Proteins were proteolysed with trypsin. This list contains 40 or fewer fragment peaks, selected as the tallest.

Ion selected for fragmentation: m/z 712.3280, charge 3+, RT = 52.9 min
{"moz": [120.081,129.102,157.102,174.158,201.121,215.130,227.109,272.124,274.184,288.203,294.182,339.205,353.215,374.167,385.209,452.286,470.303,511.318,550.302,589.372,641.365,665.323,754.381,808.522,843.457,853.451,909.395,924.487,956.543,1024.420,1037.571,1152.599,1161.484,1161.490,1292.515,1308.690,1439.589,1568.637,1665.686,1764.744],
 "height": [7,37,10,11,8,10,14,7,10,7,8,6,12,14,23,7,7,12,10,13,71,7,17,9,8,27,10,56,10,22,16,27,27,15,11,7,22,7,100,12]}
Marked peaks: 120.081 immonium F, 129.102 a2, 201.121 internal TV, 274.184 y2, 353.215 b4-H2O, 452.286 b5-H2O, 470.303 b5, 550.302 y4, 665.323 y5, 843.457 b8, 909.395 y7, 1024.420 y8, 1161.484 y9, 1292.515 y10, 1439.589 y11, 1568.637 y12, 1665.686 y13, 1764.744 y14
Ranking:
1) GVITVPEFMHDEDDFEVR, 99%
Calculated monoisotopic mass: 2133.9677 Da; Precursor mass error: -2.6 ppm; Backbone bonds with an ion: 11 of 17; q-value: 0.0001